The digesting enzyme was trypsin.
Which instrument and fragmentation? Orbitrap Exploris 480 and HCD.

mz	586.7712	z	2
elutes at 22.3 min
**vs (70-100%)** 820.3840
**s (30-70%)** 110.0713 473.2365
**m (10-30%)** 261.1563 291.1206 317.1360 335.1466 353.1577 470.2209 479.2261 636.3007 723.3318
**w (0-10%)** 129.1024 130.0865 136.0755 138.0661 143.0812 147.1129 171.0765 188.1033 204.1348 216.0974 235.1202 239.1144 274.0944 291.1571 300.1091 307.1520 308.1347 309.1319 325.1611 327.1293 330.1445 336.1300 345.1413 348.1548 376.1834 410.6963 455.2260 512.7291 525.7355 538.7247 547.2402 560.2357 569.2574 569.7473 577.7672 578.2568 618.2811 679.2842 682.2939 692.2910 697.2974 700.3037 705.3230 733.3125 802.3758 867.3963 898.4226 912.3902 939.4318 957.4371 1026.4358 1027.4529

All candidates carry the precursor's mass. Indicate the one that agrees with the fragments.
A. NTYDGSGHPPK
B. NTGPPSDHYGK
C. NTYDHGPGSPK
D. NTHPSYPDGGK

NTHPSYPDGGK, listed as D. Counting the matched b and y ions gives 5 for A, 6 for B, 5 for C and 16 for D.

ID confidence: 99%
What each peak is: 110.0713 is imm(H), 129.1024 is y1-H2O, 130.0865 is y1-NH3, 136.0755 is imm(Y), 147.1129 is y1, 188.1033 is a2, 204.1348 is y2, 216.0974 is b2, 235.1202 is int. HP, 239.1144 is int. TH, 261.1563 is y3, 325.1611 is a3, 327.1293 is int. PDGG, 330.1445 is int. PSY-H2O, 335.1466 is b3-H2O, 336.1300 is b3-NH3, 348.1548 is int. PSY, 353.1577 is b3, 376.1834 is y4, 410.6963 is y8 2+, 455.2260 is y5-H2O, 470.2209 is y9-H2O 2+, 473.2365 is y5, 479.2261 is y9 2+, 560.2357 is int. PSYPD, 577.7672 is parent-H2O 2+, 578.2568 is parent-NH3 2+, 636.3007 is y6, 682.2939 is b6-H2O, 700.3037 is b6, 705.3230 is y7-H2O, 723.3318 is y7, 802.3758 is y8-H2O, 820.3840 is y8, 912.3902 is b8, 939.4318 is y9-H2O, 957.4371 is y9, 1026.4358 is b10